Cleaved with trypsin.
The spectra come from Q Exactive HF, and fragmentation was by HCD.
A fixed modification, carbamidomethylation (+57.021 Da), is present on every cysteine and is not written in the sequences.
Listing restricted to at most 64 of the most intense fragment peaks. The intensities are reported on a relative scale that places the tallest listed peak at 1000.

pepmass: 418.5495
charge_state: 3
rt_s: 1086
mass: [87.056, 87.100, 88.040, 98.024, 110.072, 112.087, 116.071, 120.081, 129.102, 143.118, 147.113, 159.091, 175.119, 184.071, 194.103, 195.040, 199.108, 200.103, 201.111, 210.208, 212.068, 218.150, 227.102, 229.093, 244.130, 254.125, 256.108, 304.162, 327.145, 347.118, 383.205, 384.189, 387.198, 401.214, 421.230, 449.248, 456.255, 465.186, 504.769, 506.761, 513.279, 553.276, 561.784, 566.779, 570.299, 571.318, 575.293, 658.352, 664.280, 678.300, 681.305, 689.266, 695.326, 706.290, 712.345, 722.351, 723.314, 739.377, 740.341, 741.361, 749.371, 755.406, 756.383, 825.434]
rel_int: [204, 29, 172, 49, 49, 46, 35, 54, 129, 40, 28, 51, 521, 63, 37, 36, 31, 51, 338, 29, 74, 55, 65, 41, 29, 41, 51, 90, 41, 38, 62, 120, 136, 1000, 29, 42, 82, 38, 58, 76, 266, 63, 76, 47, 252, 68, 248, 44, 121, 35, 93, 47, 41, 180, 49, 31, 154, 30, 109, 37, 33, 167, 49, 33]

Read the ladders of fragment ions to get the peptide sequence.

A precursor at m/z 418.5495 with charge 3+ means a neutral mass of 1252.627 Da.

Starting from water plus a proton (19.018), the y series reads from the C-terminus:
y1 175.119: +156.101 = R
y2 304.162: +129.043 = E
y3 401.214: +97.052 = P
y5 571.318: +170.104 = a gap that fits A + V, or G + L/I (order open)
y6 658.352: +87.034 = S
y7 755.406: +97.054 = P
From the final y ion to the full peptide (MH+): 498.23 = residues left unassigned

The b ladder begins at 1.007 (a proton) and is read from the N-terminus:
b2 229.093: +228.086 = a gap that fits M + P, or N + N (order open)
b? 740.341: +511.248 = residues left unassigned

The complement of y 755.406 lies 270.14 from b 229.093: a gap that fits N + R (order open)
The complement of y 571.318 lies 57.02 from b 740.341: G
The complement of y 401.214 lies 113.09 from b 740.341: L/I

The steps fix (228.086 Da)(270.14 Da)PSGLPER, where a mass stands for residues that they leave open. I and L are not distinguished.

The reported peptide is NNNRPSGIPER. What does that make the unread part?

NN weighs 228.086, for the gap of 228.086.
NR weighs 270.144, for the gap of 270.14.
Whole peptide: calculated 1252.627 Da, measured 1252.627.

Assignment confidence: very high, 99%
Peak annotations: 401.214 [y(3)] | 175.119 [y(1)] | 201.111 [y(3)++] | 513.279 [y(9)++] | 570.299 [y(10)++] | 87.056 [a(1)] | 755.406 [y(7)] | 723.314 [b(7)-NH3] | 384.189 [y(3)-NH3] | 740.341 [b(7)] | 304.162 [y(2)] | 456.255 [y(8)++] | 561.784 [y(10)-NH3++] | 212.068 [b(2)-NH3] | 571.318 [y(5)] | 227.102 [internal-PE] | 383.205 [y(3)-H2O] | 504.769 [y(9)-NH3++] | 712.345 [a(7)] | 112.087 [Imm-R-NH3] | 658.352 [y(6)] | 229.093 [b(2)] | 199.108 [internal-PE-CO]